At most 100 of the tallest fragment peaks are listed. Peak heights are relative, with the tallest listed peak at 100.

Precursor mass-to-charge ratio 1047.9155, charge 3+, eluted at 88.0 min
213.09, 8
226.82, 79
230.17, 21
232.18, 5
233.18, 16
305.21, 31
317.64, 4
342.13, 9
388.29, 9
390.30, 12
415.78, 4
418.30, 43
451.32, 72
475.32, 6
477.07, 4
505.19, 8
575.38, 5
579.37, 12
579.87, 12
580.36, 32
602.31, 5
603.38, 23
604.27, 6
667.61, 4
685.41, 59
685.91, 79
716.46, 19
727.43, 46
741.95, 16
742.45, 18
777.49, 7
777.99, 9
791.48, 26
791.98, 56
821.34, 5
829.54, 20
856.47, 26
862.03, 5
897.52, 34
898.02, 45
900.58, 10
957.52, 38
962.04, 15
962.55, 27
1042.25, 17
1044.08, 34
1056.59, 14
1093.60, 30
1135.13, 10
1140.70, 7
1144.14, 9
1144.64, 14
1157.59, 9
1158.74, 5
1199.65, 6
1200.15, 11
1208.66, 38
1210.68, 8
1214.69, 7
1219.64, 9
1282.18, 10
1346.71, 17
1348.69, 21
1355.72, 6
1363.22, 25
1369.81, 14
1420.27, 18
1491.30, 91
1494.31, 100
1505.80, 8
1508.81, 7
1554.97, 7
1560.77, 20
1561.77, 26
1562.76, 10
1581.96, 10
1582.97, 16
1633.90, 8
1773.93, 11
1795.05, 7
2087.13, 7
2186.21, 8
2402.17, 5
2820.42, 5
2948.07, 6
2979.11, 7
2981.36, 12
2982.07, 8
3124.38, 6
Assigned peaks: 451.32 y1 +K[+304.2071], 580.36 y2 +E, 727.43 y3 +F, 856.47 y4 +E, 957.52 y5 +T, 1056.59 y6 +V, 1219.64 y7 +Y, 1348.69 y8 +E, 1560.77 y10 +PD, 418.30 b1 +[+304.2071]-L, 475.32 b2 +G, 603.38 b3 +Q, 716.46 b4 +L, 829.54 b5 +L, 900.58 b6 +A, 579.37 b8++ +TR, 1369.81 b10 +PD, 685.41 b10++, 741.95 b11++ +L, 1581.96 b12 +V, 791.48 b12++, 897.52 b14++ +PD, 962.04 b15++ +E, 1140.70 b8-NH3, 1135.13 b18-NH3++, 390.30 a1, 575.38 a3, 1042.25 prec-NH3+++, 342.13 int PDE, 505.19 int PDEY, 305.21 whole tag, 579.87 b8++ iso1, 685.91 b10++ iso1, 742.45 b11++ iso1, 898.02 b14++ iso1, 962.55 b15++ iso1, 1561.77 y10 iso1, 1582.97 b12 iso1
Ranked matches: {"[+304.2071]-LGQLLATRPDLVPDEYVTEFEK[+304.2071]": "99%"}
Elemental formula: C131[13C]14H231N29[15N]4O43; Precursor mass error: -0.3 ppm; Explained intensity: 53%; Bonds covered: 18 of 21; Precursor neutral mass: 3140.725 Da; Stretches of unproven order: T7-R8, P9-D10, P13-D14

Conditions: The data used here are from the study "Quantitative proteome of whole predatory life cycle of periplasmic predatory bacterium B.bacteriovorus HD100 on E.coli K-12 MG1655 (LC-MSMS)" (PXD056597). organism=Bdellovibrio bacteriovorus HD100. The sample: strain: HD100 and K-12 MG1655; material: cell pellet; genotype: wild type; medium: Ca/HEPES buffer. Proteolysis: trypsin. These spectra were measured on Orbitrap Fusion Lumos.